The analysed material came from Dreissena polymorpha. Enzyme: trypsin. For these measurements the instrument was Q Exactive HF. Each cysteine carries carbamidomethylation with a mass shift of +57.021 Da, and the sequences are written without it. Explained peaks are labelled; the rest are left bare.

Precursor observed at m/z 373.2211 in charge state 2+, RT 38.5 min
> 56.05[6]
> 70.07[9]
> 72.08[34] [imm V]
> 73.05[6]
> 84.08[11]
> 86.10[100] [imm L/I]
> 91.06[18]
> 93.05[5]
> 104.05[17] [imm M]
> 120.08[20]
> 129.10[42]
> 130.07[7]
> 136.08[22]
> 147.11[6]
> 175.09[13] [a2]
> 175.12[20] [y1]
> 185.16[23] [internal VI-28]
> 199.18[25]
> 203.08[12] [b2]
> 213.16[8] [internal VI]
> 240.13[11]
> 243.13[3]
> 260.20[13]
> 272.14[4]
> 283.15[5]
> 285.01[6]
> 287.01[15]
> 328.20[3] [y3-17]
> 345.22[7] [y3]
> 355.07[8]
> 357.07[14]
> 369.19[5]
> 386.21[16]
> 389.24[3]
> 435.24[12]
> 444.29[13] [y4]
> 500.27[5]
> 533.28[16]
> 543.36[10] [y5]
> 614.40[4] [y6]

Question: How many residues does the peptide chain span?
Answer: Its length is 7 residues.

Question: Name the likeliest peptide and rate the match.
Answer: MAVVIGR
Reliability: strong

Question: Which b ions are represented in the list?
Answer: b2.

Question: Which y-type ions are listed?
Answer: y1, y3, y4, y5 and y6.